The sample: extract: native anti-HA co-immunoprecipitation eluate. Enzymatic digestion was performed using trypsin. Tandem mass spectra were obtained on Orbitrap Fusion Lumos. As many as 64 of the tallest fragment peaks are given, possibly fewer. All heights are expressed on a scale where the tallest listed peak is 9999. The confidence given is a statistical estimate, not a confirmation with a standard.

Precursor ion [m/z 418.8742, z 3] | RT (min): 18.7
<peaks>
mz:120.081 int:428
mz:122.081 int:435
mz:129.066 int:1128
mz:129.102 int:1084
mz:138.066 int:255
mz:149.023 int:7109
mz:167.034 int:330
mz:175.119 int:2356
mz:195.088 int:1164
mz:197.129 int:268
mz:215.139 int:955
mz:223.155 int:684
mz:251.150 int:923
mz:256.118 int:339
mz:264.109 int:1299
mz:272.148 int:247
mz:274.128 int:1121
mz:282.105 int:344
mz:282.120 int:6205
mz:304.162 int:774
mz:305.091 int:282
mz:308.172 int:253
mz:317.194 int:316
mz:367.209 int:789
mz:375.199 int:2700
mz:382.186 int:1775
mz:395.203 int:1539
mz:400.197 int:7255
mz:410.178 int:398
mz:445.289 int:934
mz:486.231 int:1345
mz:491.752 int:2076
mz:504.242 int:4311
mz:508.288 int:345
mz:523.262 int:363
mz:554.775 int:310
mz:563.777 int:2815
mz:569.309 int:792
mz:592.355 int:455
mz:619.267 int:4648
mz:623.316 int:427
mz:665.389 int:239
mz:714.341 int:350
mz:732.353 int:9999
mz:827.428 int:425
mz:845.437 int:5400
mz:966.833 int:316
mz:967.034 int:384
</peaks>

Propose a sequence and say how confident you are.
{"GASGHILDEAER": 0.99}

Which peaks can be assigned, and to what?
- 129.066: b2
- 175.119: y1
- 195.088: internal GH
- 223.155: internal HI-CO
- 251.150: internal HI
- 264.109: internal SGH-H2O
- 282.120: internal SGH
- 304.162: y2
- 308.172: internal GHI
- 375.199: y3
- 382.186: a5
- 395.203: internal SGHI
- 410.178: b5
- 486.231: y4-H2O
- 491.752: y8^2
- 504.242: y4
- 523.262: b6
- 554.775: y10-H2O^2
- 563.777: y10^2
- 619.267: y5
- 714.341: y6-H2O
- 732.353: y6
- 827.428: y7-H2O
- 845.437: y7

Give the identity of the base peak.
The peak at m/z 732.353 is the ion y6, which here means the last 6 residues (LDEAER), charge 1+.

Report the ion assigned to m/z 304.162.
That's y2 at m/z 304.162, in other words the last 2 residues (ER), charge 1+.